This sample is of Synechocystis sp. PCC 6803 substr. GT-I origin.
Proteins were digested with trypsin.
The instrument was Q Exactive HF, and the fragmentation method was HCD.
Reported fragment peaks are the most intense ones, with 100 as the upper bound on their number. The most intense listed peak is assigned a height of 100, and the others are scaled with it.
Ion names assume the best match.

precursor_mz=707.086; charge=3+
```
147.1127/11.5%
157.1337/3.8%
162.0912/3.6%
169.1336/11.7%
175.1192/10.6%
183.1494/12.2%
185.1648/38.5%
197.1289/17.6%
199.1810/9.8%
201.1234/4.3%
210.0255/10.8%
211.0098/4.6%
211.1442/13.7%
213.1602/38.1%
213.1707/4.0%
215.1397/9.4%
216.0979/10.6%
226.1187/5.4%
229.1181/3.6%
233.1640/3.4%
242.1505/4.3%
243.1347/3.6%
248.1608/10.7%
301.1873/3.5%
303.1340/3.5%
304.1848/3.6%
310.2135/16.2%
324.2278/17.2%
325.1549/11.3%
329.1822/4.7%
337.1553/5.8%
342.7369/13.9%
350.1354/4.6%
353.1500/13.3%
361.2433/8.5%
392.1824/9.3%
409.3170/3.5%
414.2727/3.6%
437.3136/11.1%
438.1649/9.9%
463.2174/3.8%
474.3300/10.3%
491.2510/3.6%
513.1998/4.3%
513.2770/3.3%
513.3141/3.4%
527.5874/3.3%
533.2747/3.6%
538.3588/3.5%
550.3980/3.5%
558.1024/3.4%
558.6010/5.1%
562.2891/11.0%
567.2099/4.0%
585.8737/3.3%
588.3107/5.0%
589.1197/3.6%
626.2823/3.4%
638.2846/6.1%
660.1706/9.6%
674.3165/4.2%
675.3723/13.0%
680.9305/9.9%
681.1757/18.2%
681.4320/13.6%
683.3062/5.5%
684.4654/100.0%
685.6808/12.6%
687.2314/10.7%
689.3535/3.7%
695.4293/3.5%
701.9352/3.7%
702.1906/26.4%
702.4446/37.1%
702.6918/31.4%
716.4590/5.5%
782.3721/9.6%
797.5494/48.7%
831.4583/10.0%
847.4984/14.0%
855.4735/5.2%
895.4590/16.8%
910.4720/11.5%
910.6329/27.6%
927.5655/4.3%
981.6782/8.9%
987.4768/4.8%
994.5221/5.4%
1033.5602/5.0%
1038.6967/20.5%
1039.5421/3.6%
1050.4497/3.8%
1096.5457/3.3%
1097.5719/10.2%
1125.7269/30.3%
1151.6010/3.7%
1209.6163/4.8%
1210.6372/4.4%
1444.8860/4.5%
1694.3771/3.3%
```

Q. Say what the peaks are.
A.
147.1127 y1
248.1608 y2
361.2433 y3
474.3300 y4
684.4654 y6
342.7369 y6²⁺
797.5494 y7
910.6329 y8
981.6782 y9
1038.6967 y10
1125.7269 y11
1444.8860 y14
213.1602 b2
675.3723 b6
895.4590 b8
994.5221 b9
1209.6163 b12
185.1648 a2
216.0979 int(SGA)
242.1505 int(GAI)
324.2278 int(ILP)
329.1822 int(SGAI)
350.1354 int(DYA)
392.1824 int(IDY)
437.3136 int(ILPL)
463.2174 int(IDYA)
491.2510 int(VIDY)
513.1998 int(DYAY)
538.3588 int(PLLLT)

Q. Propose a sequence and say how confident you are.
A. IVIDYAYGVSGAILPLLLTK - 0.99